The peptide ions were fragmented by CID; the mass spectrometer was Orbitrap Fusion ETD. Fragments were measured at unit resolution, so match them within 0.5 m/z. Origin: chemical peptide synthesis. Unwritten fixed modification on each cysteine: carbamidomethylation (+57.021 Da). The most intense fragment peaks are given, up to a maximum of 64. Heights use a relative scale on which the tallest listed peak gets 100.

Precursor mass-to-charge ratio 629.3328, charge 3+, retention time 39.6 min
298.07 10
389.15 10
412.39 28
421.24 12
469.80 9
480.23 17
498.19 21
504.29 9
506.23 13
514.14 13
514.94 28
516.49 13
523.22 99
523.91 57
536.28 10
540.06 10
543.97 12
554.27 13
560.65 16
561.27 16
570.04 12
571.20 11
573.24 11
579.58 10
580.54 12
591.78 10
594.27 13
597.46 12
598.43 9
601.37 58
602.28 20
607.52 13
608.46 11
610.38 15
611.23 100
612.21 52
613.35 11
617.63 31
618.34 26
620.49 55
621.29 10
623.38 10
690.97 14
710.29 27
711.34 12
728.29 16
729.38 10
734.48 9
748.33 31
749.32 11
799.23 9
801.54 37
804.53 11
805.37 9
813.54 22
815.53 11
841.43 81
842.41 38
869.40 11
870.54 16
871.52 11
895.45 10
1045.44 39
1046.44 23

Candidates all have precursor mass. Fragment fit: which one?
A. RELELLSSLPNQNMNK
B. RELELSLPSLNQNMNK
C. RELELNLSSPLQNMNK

Answer: B (RELELSLPSLNQNMNK). The b and y ions that match come to 12 for A, 14 for B and 7 for C.

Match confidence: 98%
Peak annotations: b7++ at 421.24, b8++ at 469.80, y4 at 506.23, y9++ at 523.22, b10++ at 570.04, b12++ at 690.97, b6-H2O at 710.29, b6-H2O 13C at 711.34, b6 at 728.29, b6 13C at 729.38, y6 at 748.33, y6 13C at 749.32, b14++ at 813.54, b7 at 841.43, b7 13C at 842.41, b15++ at 870.54, y9 at 1045.44, y9 13C at 1046.44